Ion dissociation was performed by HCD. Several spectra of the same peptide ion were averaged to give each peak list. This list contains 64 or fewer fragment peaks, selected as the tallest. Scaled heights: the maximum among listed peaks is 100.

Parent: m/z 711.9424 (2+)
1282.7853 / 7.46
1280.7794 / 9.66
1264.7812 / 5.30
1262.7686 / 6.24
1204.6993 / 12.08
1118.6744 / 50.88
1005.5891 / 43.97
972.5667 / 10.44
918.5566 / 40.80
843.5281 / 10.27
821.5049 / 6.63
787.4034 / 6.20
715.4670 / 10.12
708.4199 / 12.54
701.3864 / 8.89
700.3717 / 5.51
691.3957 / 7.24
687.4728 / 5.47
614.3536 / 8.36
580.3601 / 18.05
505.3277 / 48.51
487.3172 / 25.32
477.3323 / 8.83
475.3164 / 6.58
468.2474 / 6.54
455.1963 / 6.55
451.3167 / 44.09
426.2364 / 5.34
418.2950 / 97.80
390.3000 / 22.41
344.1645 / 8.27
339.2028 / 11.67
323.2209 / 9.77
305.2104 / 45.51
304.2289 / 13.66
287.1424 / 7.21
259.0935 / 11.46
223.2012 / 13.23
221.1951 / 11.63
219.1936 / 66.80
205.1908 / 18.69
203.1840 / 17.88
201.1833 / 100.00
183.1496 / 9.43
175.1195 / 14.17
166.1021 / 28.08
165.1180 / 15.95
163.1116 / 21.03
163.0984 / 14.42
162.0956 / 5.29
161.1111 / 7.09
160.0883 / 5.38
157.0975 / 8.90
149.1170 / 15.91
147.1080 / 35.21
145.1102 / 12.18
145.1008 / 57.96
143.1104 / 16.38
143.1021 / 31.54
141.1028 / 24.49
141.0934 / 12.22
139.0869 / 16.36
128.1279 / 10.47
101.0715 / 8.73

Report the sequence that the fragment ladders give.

Precursor m/z 711.9424 at 2+ works out to 1421.870 Da neutral mass.

y ions: C-terminus first, starting mass water plus a proton (19.018):
y1 451.3167: +432.2989 = K(+304.21)
y2 580.3601: +129.0434 = E
y3 708.4199: +128.0598 = Q
y4 821.5049: +113.0850 = L/I
y5 918.5566: +97.0517 = P
y6 1005.5891: +87.0325 = S
Interval from the last y ion to the full peptide (MH+): 417.29 = L/I with the terminal +304.21

b ions read from the N-terminal end; the starting point is a proton (1.007):
b1 418.2950: +417.2877 = L/I with the terminal +304.21
b2 505.3277: +87.0327 = S
b4 715.4670: +210.1393 = maybe L/I + P; order not shown
b5 843.5281: +128.0611 = Q
b6 972.5667: +129.0386 = E
Mass difference, last b ion to MH+ minus H2O: 432.30 = K(+304.21)

Sequence matched: (itraq8)-ISPLQEK(itraq8) (theoretical mass 1421.870 Da). The masses do not tell L from I, so that choice is not read from the ladders.

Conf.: 0.99
Marked peaks: 451.3167 y1+, 580.3601 y2+, 708.4199 y3+, 821.5049 y4+, 918.5566 y5+, 1005.5891 y6+, 418.2950 b1+, 505.3277 b2+, 715.4670 b4+, 843.5281 b5+, 972.5667 b6+, 691.3957 y3-NH3+, 487.3172 b2-H2O+, 390.3000 a1+, 477.3323 a2+, 687.4728 a4+, 339.2028 PLQ internal, 426.2364 SPLQ internal, 468.2474 PLQE internal, 101.0715 immonium Q, 305.2104 intact tag